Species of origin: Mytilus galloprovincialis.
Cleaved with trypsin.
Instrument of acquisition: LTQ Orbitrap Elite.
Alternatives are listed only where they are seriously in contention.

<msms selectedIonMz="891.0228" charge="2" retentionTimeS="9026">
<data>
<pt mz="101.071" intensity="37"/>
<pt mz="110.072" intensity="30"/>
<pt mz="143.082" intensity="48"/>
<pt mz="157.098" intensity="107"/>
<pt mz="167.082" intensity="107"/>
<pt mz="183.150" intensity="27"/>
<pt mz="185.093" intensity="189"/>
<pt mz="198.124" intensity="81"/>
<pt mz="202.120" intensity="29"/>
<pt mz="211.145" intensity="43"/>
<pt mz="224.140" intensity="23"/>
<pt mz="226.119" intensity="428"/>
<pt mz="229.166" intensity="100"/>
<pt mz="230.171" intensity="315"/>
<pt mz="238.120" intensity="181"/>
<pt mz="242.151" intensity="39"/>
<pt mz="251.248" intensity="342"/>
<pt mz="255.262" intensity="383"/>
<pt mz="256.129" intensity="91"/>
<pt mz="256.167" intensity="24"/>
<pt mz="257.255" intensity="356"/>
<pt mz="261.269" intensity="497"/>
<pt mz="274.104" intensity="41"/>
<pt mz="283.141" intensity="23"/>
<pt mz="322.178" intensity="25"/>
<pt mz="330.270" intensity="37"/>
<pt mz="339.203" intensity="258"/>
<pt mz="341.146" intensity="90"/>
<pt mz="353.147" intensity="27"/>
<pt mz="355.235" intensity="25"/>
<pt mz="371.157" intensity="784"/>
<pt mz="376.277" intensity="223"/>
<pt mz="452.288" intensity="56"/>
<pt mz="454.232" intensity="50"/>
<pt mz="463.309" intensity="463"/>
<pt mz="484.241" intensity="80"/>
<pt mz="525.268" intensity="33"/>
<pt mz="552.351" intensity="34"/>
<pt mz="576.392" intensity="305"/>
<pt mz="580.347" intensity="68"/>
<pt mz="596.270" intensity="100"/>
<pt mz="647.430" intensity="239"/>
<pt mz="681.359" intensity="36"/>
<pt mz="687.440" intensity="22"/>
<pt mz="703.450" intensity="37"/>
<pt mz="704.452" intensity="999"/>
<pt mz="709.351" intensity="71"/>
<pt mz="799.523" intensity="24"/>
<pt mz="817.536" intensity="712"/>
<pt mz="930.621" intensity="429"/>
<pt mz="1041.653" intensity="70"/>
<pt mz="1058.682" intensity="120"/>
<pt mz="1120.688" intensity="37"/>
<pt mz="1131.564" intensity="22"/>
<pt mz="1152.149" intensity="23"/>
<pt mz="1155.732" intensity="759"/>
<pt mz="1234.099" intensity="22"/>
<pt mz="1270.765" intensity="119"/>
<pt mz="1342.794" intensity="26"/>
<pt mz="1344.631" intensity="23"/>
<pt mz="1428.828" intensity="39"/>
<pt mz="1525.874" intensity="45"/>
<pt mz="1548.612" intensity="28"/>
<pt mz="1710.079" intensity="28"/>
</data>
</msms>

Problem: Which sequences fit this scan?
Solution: AALPSADPQLLGAISK[+229.1629]
Confidence: 99%

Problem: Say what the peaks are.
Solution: 101.071 (immonium Q) | 143.082 (b(2)+) | 157.098 (int PS-CO) | 167.082 (int PS-H2O) | 183.150 (int LP-CO) | 185.093 (int PS) | 198.124 (int PQ-CO) | 211.145 (int LP) | 226.119 (int PQ) | 230.171 (tag ion) | 238.120 (int PSA-H2O) | 242.151 (int QL) | 256.129 (int PSA) | 256.167 (b(3)+) | 274.104 (int SAD) | 339.203 (int PQL) | 341.146 (int DPQ) | 355.235 (int QLL) | 371.157 (int PSAD) | 376.277 (y(1)+) | 452.288 (int PQLL) | 454.232 (int DPQL) | 463.309 (y(2)+) | 576.392 (y(3)+) | 580.347 (int PQLLGA) | 596.270 (int PSADPQ) | 647.430 (y(4)+) | 704.452 (y(5)+) | 799.523 (y(6)-H2O+) | 817.536 (y(6)+) | 930.621 (y(7)+) | 1041.653 (y(8)-NH3+) | 1058.682 (y(8)+) | 1155.732 (y(9)+) | 1270.765 (y(10)+) | 1428.828 (y(12)+) | 1525.874 (y(13)+)

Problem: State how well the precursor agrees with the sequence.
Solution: m/z calculated: 891.0221. Resulting error: +0.7 ppm.